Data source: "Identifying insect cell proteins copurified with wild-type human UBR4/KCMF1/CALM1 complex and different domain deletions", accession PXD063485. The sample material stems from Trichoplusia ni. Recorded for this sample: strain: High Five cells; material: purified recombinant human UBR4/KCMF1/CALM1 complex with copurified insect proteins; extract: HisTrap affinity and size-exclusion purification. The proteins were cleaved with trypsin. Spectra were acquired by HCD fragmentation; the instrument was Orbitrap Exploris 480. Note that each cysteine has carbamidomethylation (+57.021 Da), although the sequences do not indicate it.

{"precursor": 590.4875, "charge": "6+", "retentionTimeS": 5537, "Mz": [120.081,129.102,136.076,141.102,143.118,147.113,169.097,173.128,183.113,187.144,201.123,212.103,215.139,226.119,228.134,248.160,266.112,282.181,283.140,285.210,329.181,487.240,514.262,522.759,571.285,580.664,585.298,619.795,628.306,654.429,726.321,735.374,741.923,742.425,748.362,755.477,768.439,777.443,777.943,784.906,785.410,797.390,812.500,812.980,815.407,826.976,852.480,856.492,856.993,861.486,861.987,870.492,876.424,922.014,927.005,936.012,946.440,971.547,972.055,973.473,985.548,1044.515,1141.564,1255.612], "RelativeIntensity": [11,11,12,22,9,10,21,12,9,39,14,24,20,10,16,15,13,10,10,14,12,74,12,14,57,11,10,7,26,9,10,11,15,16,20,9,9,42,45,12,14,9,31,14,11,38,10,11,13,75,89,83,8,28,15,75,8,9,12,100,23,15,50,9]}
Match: LTRLLGTGLSGARGEAVSMVVTLNPAPQYAHETK (prob. 99%)
Calculated mass: 3536.8773 Da | Bonds covered: 21 of 33 | Measured neutral mass: 3536.881 Da | Order not fixed by the main ion series: L1-T2, R3-G6, L9-E15, T22-L23, H31-E32
Marked peaks: 129.102 y1-H2O, 136.076 immonium Y, 141.102 int. PA-CO, 147.113 y1, 169.097 int. PA, 173.128 int. LS-CO, 183.113 int. LS-H2O, 187.144 a2, 201.123 int. LS, 212.103 int. NP, 215.139 b2, 226.119 int. PQ, 228.134 int. LN, 248.160 y2, 283.140 int. NPA, 329.181 int. TLN, 487.240 y8²⁺, 514.262 y4, 522.759 y9²⁺, 571.285 y10²⁺, 580.664 b18³⁺, 585.298 y5, 619.795 y11-NH3²⁺, 628.306 y11²⁺, 654.429 b6, 726.321 int. PQYAHE, 735.374 y13²⁺, 741.923 b15²⁺, 742.425 b15²⁺ 13C, 748.362 y6, 755.477 b7, 768.439 b16-H2O²⁺, 777.443 b16²⁺, 777.943 b16²⁺ 13C, 784.906 y14²⁺, 785.410 y14²⁺ 13C, 812.500 b8, 826.976 b17²⁺, 861.486 b18-H2O²⁺, 861.987 b18-H2O²⁺ 13C, 870.492 b18²⁺, 876.424 y7, 927.005 b19-H2O²⁺, 936.012 b19²⁺, 973.473 y8, 985.548 b20²⁺, 1044.515 y9, 1141.564 y10, 1255.612 y11